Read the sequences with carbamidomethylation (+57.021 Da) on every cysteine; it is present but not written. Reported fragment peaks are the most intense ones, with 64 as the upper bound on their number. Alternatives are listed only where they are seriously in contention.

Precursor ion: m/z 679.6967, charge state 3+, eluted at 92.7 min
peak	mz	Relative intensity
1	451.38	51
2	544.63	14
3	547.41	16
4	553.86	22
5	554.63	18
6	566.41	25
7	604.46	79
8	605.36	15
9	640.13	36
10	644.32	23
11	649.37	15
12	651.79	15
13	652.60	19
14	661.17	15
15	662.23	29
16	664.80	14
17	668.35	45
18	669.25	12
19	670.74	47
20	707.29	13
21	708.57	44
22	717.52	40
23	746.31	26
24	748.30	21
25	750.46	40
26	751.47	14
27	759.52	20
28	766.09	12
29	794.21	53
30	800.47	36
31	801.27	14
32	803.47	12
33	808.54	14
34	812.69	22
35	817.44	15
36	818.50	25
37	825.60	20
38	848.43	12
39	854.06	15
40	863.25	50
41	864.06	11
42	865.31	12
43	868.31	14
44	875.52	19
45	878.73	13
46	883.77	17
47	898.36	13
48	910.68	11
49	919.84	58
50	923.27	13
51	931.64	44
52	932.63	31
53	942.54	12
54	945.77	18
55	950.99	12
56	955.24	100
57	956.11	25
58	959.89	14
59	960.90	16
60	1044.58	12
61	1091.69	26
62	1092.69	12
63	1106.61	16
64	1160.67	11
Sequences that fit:
1) KLASSGNYDAVITLGCVIR	0.99
Modified residues: only the fixed ones
Elemental formula: C88H149N25O28S
Precursor mass error: -2.1 ppm
Bond coverage: 8 of 18
Protein: 6,7-dimethyl-8-ribityllumazine synthase (ribH, A6QHU9)
Explained peaks: 547.41 (y4), 604.46 (y5), 717.52 (y6), 818.50 (y7), 931.64 (y8), 863.25 (y16^2+), 955.24 (y18^2+), 1106.61 (b11), 553.86 (b11^2+), 661.17 (b13^2+), 746.31 (b15^2+), 875.52 (b17^2+), 803.47 (b8-18), 708.57 (b14-18^2+), 605.36 (y5 iso1), 932.63 (y8 iso1)

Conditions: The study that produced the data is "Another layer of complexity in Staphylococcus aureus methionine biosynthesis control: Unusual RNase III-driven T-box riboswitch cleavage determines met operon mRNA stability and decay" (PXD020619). The sample material stems from Staphylococcus aureus subsp. aureus str. Newman. The digestion used trypsin. Ion dissociation was performed by CID. Fragment tolerance: 0.5 m/z.